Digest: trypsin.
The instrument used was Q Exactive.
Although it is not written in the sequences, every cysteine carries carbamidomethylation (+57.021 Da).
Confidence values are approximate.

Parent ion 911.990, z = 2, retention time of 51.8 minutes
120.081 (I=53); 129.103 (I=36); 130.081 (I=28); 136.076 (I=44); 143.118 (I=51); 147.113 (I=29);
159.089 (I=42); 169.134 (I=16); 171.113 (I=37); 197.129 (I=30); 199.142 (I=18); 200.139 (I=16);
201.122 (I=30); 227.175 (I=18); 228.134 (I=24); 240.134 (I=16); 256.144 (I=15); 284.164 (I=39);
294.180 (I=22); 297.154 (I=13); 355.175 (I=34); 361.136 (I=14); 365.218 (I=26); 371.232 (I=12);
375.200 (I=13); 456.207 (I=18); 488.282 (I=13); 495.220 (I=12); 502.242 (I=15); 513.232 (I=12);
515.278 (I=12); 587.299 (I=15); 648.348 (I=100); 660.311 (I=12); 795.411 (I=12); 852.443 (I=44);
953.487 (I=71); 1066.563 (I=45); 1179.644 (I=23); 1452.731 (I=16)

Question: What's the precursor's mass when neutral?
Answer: Computed: 1821.965 Da. Method: (m/z − 1.00728) × 2.

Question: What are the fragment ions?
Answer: 147.11 -> y1 +K, 294.18 -> y2 +F, 365.22 -> y3 +A, 648.35 -> y5 +PW, 795.41 -> y6 +F, 852.44 -> y7 +G, 953.49 -> y8 +T, 1066.56 -> y9 +I, 1179.64 -> y10 +L, 1452.73 -> y13 +GSE, 171.11 -> b2 +GI, 371.23 -> b4 +IS, 515.28 -> b6 +GS, 129.10 -> y1-H2O, 143.12 -> a2, 201.12 -> internal IS, 227.18 -> internal II, 355.18 -> internal PWA, 361.14 -> internal SGSE, 502.24 -> internal FPWA, 120.08 -> Imm-F

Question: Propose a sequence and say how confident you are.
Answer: GIISGSELITGFPWAFK
Probability: 99%